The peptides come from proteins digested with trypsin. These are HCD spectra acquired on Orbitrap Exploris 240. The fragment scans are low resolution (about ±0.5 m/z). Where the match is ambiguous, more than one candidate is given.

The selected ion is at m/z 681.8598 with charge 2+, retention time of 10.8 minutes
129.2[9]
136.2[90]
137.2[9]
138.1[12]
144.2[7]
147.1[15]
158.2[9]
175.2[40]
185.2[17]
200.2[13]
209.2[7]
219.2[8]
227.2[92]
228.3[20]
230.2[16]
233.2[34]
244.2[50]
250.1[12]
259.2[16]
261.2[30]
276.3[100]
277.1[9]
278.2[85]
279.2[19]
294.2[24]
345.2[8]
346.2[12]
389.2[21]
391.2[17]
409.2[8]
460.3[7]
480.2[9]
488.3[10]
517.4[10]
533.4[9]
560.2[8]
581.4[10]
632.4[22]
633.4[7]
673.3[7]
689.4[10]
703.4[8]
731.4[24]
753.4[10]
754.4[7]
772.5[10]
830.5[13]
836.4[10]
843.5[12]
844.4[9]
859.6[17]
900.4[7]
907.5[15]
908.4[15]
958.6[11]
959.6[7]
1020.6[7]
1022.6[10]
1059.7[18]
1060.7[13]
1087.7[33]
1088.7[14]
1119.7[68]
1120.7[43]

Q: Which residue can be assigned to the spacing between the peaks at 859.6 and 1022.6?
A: The residue mass of tyrosine (Y) is 163.1, which matches the gap of 163.0.

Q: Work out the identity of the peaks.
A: 136.2 [imm(Y)], 158.2 [y1-17], 175.2 [y1], 227.2 [b2-17], 244.2 [b2], 259.2 [y2-17], 276.3 [y2], 533.4 [y4], 632.4 [y5 or b5], 703.4 [a6], 731.4 [b6 or y6], 830.5 [b7], 859.6 [y7], 958.6 [b8], 959.6 [b8 13C], 1022.6 [y8], 1059.7 [a9], 1087.7 [b9], 1088.7 [b9 13C], 1119.7 [y9], 1120.7 [y9 13C]

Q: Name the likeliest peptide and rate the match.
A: SRPYQVVQETR
P(correct): 99%

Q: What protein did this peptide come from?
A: Translation elongation factor 2 isoform X1 (409167, A0A7M7IFF9), residues 815 to 825.

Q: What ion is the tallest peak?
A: It is y2 at m/z 276.3: the last 2 residues (TR), charge 1+.

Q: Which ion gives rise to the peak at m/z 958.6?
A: For m/z 958.6, the assignment is b8: the first 8 residues (SRPYQVVQ), charge 1+.

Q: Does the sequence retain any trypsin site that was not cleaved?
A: Missed sites: 0.